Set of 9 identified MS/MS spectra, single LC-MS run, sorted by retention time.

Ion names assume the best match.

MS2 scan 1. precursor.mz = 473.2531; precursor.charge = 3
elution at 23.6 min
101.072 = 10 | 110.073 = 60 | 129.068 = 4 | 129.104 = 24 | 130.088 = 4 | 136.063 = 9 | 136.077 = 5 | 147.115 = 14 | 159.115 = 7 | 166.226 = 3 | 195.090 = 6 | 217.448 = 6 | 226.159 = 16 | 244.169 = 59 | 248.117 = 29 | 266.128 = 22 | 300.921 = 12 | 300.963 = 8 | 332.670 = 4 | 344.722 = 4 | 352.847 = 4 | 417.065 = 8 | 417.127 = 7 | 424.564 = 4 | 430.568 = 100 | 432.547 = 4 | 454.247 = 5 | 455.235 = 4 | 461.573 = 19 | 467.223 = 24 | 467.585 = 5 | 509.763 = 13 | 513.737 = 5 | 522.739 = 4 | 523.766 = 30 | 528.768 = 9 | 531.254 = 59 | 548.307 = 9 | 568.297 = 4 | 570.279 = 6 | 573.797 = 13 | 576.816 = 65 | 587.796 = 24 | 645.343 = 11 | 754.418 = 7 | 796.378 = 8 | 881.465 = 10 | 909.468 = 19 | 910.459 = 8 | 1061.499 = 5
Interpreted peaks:
y1	147.115
y2	244.169
y7	754.418
y10^2	548.307
y11^2	576.816
y12^2	645.343
y12^3	430.568
y13^3	454.247
b2	129.068
b3	266.128
b7^2	332.670
b11	1061.499
b11^2	531.254
b12^2	587.796
y1-H2O	129.104
y1-NH3	130.088
y2-H2O	226.159
y11-NH3^2	568.297
b3-H2O	248.117
b11-NH3^2	522.739
a2	101.072
int(HG)	195.090
imm. H	110.073
First choice: GAHGANRPGENLPK
Assignment confidence: very strong

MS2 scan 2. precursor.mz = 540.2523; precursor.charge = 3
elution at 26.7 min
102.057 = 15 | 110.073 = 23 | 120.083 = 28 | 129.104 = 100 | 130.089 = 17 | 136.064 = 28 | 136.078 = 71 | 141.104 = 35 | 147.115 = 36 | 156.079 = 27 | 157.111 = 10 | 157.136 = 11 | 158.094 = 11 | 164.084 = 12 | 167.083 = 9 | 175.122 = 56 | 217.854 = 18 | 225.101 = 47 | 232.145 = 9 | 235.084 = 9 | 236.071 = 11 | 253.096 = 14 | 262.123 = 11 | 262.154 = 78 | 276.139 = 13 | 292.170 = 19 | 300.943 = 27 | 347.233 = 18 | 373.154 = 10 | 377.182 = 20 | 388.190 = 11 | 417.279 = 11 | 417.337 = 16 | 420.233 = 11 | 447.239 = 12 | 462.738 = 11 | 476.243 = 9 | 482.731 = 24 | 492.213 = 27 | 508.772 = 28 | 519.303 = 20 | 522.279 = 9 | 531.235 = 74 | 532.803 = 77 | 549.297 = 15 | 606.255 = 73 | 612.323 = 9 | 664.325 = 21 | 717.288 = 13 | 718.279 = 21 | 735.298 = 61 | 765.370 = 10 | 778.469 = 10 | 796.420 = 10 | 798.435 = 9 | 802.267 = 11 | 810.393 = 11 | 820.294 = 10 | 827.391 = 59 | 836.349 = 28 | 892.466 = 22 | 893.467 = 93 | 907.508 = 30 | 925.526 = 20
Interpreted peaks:
y1	175.122
y2	262.154
y3	377.182
y4	492.213
y5	606.255
y6	735.298
y7	836.349
b2	292.170
b3	420.233
y1-H2O	157.111
y1-NH3	158.094
y6-H2O	717.288
y6-NH3	718.279
b6-NH3	765.370
imm. E	102.057
imm. F	120.083
imm. Y	136.078
First choice: YKQFNTTENDDSR with an M+1 precursor
Assignment confidence: very strong

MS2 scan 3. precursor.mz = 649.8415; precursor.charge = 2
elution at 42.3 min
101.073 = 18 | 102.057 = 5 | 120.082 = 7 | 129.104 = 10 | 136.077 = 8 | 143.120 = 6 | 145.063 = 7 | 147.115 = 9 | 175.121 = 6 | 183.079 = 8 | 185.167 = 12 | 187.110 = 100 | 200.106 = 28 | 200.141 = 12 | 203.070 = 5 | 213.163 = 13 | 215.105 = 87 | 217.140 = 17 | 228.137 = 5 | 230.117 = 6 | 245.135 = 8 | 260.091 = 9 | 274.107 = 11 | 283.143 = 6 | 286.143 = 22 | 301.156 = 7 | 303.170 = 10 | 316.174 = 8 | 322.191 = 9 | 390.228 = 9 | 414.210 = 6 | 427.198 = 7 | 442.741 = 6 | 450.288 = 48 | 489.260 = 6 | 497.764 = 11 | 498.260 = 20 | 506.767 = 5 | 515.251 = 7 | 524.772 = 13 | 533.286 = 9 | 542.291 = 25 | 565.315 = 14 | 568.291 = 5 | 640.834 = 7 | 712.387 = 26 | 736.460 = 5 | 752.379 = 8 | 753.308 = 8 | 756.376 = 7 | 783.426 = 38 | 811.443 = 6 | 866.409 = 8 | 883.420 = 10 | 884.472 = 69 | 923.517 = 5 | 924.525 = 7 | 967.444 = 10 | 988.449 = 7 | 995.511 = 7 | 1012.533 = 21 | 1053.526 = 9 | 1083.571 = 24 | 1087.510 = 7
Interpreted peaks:
y1	147.115
y3	450.288
y4	565.315
y5	712.387
y6	783.426
y7	884.472
y7^2	442.741
y8	1012.533
y8^2	506.767
y9	1083.571
y9^2	542.291
b2	215.105
b3	286.143
b5	515.251
y1-H2O	129.104
y8-NH3	995.511
y8-H2O^2	497.764
y8-NH3^2	498.260
y9-H2O^2	533.286
a2	187.110
int(AQ)	200.106
int(QT)	230.117
int(AQT-H2O)	283.143
int(AQT)	301.156
imm. Q	101.073
imm. F	120.082
First choice: DVAQTAFDFRK with an M+1 precursor
Assignment confidence: very strong

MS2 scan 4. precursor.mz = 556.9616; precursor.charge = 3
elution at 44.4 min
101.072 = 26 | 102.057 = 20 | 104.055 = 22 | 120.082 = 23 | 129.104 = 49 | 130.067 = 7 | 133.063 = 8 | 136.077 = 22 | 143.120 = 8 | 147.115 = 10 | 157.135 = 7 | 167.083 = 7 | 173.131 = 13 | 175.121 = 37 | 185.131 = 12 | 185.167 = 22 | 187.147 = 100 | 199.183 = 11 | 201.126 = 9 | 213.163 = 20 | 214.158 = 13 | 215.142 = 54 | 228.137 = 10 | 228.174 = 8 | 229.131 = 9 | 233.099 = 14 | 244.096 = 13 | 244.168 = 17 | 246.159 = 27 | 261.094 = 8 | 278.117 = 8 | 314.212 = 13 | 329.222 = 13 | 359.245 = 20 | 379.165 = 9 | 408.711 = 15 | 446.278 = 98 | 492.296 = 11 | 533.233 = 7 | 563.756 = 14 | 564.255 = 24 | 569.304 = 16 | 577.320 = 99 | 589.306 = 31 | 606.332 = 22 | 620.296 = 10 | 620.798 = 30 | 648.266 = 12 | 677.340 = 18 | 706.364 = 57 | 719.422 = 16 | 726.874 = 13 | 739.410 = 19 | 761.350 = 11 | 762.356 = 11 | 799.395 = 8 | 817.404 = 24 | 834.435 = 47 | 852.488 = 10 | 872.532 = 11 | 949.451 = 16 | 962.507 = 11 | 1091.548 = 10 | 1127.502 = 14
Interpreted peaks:
y1	175.121
y2	246.159
y3	359.245
y4	446.278
y5	577.320
y6	706.364
y8	949.451
b2	228.174
b3	329.222
b5	606.332
b6	719.422
b8	962.507
b9	1091.548
y2-NH3	229.131
y7-H2O^2	408.711
b5-NH3	589.306
parent^2	834.435
int(LA-CO)	157.135
int(VT-CO)	173.131
int(LA)	185.131
int(VT)	201.126
int(NL)	228.137
int(EM-CO)	233.099
int(DQ)	244.096
int(EM)	261.094
int(YN)	278.117
int(TYN)	379.165
imm. Q	101.072
imm. E	102.057
imm. M	104.055
imm. Y	136.077
First choice: KVTYNLDQEMSLAR with an M+1 precursor
Assignment confidence: very strong

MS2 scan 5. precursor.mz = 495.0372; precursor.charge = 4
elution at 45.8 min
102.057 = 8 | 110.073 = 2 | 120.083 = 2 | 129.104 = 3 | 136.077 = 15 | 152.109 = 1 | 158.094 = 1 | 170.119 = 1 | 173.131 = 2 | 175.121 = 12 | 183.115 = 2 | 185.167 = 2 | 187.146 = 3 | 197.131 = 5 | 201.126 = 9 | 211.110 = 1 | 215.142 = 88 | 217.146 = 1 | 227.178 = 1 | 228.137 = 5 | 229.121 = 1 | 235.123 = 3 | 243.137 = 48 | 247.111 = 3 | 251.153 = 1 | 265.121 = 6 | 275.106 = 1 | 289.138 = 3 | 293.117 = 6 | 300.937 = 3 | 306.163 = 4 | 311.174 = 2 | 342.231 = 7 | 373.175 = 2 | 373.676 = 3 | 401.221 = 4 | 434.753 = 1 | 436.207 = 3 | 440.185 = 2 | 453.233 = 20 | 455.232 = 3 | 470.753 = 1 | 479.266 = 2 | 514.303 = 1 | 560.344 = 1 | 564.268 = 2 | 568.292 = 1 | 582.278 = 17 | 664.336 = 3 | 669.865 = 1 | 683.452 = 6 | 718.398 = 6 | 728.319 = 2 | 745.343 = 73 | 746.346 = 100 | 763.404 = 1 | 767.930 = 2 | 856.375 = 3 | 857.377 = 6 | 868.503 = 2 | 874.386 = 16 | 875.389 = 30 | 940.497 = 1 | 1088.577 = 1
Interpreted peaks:
y1	175.121
y3	401.221
y4	514.303
y7	868.503
y7^2	434.753
y9	1088.577
y11^2	669.865
y12^2	718.398
y12^3	479.266
y13^2	767.930
b2	228.137
y1-NH3	158.094
b2-NH3	211.110
b3-H2O	311.174
imm. E	102.057
imm. H	110.073
imm. Y	136.077
First choice: LNTIVPHIGYPEKLPER with an M+1 precursor
Assignment confidence: strong

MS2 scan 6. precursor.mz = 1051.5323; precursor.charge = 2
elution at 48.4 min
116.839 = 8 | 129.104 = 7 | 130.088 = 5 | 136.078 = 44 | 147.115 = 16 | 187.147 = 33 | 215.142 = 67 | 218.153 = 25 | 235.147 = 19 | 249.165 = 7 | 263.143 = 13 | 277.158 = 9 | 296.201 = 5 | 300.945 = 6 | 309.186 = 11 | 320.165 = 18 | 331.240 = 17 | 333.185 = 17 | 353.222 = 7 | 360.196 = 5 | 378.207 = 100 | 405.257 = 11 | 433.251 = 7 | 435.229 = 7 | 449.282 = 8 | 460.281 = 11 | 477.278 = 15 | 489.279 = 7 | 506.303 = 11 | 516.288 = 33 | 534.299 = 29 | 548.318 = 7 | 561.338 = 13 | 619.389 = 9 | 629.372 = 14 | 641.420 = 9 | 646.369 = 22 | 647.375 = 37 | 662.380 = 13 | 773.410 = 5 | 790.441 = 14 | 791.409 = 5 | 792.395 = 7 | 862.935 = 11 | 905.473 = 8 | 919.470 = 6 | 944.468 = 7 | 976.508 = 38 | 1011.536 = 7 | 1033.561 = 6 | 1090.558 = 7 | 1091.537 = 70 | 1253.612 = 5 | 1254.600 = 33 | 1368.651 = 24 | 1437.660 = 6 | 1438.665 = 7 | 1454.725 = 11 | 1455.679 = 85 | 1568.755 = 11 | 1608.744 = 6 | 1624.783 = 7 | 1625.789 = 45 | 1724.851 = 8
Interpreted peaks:
y1	147.115
y2	218.153
y3	331.240
y4	460.281
y6	662.380
y7	790.441
y9	976.508
y10	1091.537
y11	1254.600
y12	1368.651
y13	1455.679
y14	1568.755
y15	1625.789
y16	1724.851
y16^2	862.935
y17^2	944.468
b2	215.142
b3	378.207
b4	477.278
b5	534.299
b9	1011.536
y1-H2O	129.104
y1-NH3	130.088
y7-NH3	773.410
y13-H2O	1437.660
y13-NH3	1438.665
b3-H2O	360.196
b5-H2O	516.288
b6-H2O	629.372
b15-H2O	1624.783
a2	187.147
a4	449.282
a5	506.303
int(YV-CO)	235.147
int(LY-CO)	249.165
int(YV)	263.143
int(LY)	277.158
int(YVG)	320.165
int(LYVG)	433.251
imm. Y	136.078
First choice: TLYVGISNYN[+0.9840]GEQTTEIAK
Assignment confidence: very strong

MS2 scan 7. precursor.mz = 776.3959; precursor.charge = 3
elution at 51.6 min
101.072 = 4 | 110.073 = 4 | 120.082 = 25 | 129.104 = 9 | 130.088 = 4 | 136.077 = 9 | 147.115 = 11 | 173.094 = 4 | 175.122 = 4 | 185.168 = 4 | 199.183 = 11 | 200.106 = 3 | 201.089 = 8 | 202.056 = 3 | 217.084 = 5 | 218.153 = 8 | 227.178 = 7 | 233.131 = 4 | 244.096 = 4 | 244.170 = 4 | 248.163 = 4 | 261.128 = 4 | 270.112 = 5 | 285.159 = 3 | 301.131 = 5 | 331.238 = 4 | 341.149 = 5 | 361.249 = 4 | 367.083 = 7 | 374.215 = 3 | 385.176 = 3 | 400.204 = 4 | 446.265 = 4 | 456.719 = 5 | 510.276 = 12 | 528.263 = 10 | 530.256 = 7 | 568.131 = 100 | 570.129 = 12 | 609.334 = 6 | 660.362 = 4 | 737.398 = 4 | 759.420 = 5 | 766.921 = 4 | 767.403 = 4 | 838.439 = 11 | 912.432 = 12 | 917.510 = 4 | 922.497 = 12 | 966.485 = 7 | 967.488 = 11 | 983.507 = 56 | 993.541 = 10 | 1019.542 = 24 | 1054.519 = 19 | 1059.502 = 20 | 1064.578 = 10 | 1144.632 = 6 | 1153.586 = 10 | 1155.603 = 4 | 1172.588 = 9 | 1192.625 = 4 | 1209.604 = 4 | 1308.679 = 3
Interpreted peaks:
y1	147.115
y2	218.153
y3	331.238
y4	446.265
y5	609.334
y6	737.398
y7	838.439
y8	967.488
y9	1054.519
y10	1153.586
b2	301.131
b3	400.204
b4	528.263
b8	912.432
b8^2	456.719
b9	1059.502
b9^2	530.256
b10	1172.588
y1-H2O	129.104
y1-NH3	130.088
int(PATD)	385.176
imm. Q	101.072
imm. H	110.073
imm. F	120.082
imm. Y	136.077
First choice: YHVQPATDFIVSETQYDIAK with an M+2 precursor
Assignment confidence: very strong

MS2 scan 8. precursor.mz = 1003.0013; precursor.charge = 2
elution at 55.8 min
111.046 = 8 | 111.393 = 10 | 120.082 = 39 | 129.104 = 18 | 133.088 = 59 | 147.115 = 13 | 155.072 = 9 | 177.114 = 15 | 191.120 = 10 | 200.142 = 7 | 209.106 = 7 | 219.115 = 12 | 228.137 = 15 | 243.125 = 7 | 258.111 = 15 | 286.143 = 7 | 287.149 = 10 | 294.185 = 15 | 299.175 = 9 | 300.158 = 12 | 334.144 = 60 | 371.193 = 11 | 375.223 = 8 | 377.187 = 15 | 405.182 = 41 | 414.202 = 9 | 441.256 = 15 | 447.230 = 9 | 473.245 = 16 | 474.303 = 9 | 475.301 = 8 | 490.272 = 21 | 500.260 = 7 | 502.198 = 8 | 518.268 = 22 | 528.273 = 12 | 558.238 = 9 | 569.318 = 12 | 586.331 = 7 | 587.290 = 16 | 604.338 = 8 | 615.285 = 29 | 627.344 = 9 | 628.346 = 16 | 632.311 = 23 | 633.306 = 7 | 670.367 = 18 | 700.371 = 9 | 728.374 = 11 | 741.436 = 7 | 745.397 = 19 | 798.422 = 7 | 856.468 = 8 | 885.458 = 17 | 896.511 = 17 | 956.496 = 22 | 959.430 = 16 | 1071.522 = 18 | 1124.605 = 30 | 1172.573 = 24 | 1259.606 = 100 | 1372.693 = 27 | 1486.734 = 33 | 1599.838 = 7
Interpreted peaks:
y1	147.115
y2	294.185
y3	441.256
y4	569.318
y5	670.367
y6	798.422
y7	885.458
y8	956.496
y9	1071.522
y10	1172.573
y11	1259.606
y12	1372.693
y13	1486.734
b2	219.115
b3	334.144
b4	405.182
b5	518.268
b6	632.311
b7	745.397
y1-H2O	129.104
b5-H2O	500.260
b6-NH3	615.285
b7-NH3	728.374
a2	191.120
a4	377.187
a5	490.272
int(LN-CO)	200.142
int(LN)	228.137
int(ADA)	258.111
int(ALN)	299.175
int(DAL)	300.158
int(DALN)	414.202
imm. F	120.082
First choice: FADALNISTDASQTQFFK with an M+1 precursor
Assignment confidence: very strong

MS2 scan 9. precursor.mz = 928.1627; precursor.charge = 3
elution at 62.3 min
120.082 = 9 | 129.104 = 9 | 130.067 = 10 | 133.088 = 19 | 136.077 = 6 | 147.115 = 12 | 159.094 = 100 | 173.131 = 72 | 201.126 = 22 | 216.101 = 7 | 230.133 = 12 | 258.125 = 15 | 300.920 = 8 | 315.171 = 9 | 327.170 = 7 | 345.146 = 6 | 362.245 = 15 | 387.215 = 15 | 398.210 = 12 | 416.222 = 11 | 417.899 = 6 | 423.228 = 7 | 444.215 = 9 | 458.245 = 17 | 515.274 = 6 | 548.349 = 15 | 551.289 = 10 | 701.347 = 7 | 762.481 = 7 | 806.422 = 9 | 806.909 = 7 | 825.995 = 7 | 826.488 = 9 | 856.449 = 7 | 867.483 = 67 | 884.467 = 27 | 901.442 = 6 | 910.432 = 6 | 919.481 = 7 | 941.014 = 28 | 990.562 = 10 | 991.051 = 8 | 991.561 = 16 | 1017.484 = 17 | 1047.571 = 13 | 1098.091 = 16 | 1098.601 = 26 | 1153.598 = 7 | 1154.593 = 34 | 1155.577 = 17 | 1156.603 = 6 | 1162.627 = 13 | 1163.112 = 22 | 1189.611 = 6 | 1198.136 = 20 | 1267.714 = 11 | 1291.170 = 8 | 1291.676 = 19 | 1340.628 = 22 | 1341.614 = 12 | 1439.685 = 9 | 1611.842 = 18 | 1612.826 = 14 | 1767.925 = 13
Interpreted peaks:
y1	147.115
y3	362.245
y5	548.349
y7	762.481
y9	991.561
y11	1267.714
y14	1611.842
y14^2	806.422
y16	1767.925
y16^2	884.467
y17^2	941.014
y18^2	990.562
y19^2	1047.571
y20^2	1098.091
y21^2	1162.627
y22^2	1198.136
y23^2	1291.170
b2	201.126
b3	387.215
b4	458.245
b8	901.442
y1-H2O	129.104
y22-NH3^2	1189.611
b11-NH3	1153.598
a2	173.131
int(TN)	216.101
int(WA-CO)	230.133
int(WA)	258.125
int(TNV)	315.171
int(ETN)	345.146
int(ETNV)	444.215
imm. Y	136.077
imm. W	159.094
y20^2 isotope	1098.601
b11-NH3 isotope	1154.593
y23^2 isotope	1291.676
First choice: SIWAETNVIGVSQEIYNDTISVSKK with an M+1 precursor
Assignment confidence: very strong

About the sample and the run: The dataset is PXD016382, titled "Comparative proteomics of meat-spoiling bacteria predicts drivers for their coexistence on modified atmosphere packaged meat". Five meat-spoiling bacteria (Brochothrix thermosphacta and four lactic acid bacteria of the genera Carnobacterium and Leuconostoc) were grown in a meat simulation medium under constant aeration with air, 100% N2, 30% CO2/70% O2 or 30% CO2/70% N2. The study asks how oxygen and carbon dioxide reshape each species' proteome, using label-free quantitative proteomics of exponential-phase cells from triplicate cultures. Conditions of this sample: material: bacterial cells; medium: meat simulation medium; time: exponential growth phase. Digestion: trypsin. Data were collected with HCD fragmentation on Q Exactive HF-X.